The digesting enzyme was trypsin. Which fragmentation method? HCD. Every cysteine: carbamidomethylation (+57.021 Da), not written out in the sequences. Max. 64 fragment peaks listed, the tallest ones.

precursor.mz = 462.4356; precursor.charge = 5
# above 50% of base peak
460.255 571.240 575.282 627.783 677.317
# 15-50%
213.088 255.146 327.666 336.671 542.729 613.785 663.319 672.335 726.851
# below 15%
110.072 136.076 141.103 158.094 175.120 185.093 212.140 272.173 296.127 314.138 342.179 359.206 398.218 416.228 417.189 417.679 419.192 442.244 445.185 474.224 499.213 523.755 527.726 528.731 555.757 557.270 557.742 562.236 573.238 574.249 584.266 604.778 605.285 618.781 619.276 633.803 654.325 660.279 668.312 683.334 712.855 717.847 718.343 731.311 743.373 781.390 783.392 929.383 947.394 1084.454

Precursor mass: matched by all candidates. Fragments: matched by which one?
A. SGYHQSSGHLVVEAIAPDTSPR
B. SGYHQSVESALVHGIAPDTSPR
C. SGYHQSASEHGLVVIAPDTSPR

C. Tally of matched b and y ions: 13 for A, 13 for B and 19 for C.

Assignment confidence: 99%
Ion assignments: 110.072 = immonium H; 136.076 = immonium Y; 158.094 = y1-NH3; 175.120 = y1; 185.093 = internal SP; 213.088 = internal PD; 255.146 = y2-NH3; 272.173 = y2; 296.127 = internal PDT-H2O; 314.138 = internal PDT; 327.666 = y6-H2O^2; 336.671 = y6^2; 342.179 = y3-NH3; 359.206 = y3; 417.189 = a4; 442.244 = y4-H2O; 445.185 = b4; 460.255 = y4; 542.729 = b10^2; 557.270 = y5-H2O; 562.236 = b11-H2O^2; 571.240 = b11^2; 575.282 = y5; 618.781 = b12-H2O^2; 627.783 = b12^2; 654.325 = y6-H2O; 660.279 = b6; 668.312 = b13-H2O^2; 672.335 = y6; 677.317 = b13^2; 717.847 = b14-H2O^2; 718.343 = b14-NH3^2; 726.851 = b14^2; 731.311 = b7; 743.373 = y7; 783.392 = b15^2; 929.383 = b9-H2O; 947.394 = b9; 1084.454 = b10